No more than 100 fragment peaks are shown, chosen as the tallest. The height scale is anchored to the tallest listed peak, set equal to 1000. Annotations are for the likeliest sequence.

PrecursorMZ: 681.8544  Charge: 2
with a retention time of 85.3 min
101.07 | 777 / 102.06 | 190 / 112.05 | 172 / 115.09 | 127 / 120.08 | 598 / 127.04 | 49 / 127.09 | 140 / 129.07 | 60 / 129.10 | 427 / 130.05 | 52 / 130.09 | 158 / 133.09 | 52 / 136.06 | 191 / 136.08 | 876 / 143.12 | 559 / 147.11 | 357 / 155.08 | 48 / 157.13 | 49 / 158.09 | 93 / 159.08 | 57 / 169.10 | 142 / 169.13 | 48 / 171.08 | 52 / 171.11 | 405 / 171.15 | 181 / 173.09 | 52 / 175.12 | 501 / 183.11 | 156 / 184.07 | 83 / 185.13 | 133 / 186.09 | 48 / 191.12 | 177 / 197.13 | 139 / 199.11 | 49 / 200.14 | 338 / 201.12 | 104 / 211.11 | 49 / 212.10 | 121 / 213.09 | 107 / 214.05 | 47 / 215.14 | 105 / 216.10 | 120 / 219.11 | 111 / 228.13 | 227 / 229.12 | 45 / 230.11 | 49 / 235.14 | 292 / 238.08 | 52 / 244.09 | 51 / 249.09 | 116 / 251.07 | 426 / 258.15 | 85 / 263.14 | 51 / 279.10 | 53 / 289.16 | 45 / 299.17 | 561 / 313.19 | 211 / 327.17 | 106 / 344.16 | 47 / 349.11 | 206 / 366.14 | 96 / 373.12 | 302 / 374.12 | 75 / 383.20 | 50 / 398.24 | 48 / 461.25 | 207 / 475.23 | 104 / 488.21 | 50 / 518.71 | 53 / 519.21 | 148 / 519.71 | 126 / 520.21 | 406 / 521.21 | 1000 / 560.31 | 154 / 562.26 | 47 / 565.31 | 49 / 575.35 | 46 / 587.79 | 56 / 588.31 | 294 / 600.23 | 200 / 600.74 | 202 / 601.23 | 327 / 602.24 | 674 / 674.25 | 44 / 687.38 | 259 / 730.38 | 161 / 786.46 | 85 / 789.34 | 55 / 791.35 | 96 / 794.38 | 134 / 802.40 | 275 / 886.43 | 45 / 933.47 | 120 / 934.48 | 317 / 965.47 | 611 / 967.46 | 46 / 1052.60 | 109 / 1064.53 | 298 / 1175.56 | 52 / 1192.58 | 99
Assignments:
  175.12 y(1)
  475.23 y(4)
  588.31 y(5)
  687.38 y(6)
  802.40 y(7)
  965.47 y(8)
  1064.53 y(9)
  1192.58 y(10)
  171.11 b(2)
  299.17 b(3)
  398.24 b(4)
  158.09 y(1)-NH3
  344.16 y(3)-NH3
  1175.56 y(10)-NH3
  587.79 y(10)-H2O++
  143.12 a(2)
  101.07 immonium Q
  136.08 immonium Y
Peptide call: AVQVYDVLNADR (prob. 0.99)
PTMs: none
Molecular formula: C59H95N17O20
Calculated monoisotopic mass: 1361.6939 Da
Error: +0.2 ppm
Explained intensity: 32%
Bonds covered: 8 of 11
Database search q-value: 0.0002
Protein match: Large ribosomal subunit protein uL4c (D9Q98_008240, A0A9D4TG73)
Position in protein: 220-231
Taxon: Chlorella vulgaris
Measured neutral mass: 1361.694 Da

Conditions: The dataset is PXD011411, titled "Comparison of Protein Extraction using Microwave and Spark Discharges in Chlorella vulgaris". The sample is from Chlorella vulgaris. Recorded for this sample: material: whole cells; treatment: spark discharge; extract: pellet; time: directly processed. The protease here was trypsin. The fragmentation method was HCD, and the measurements were made on Q Exactive.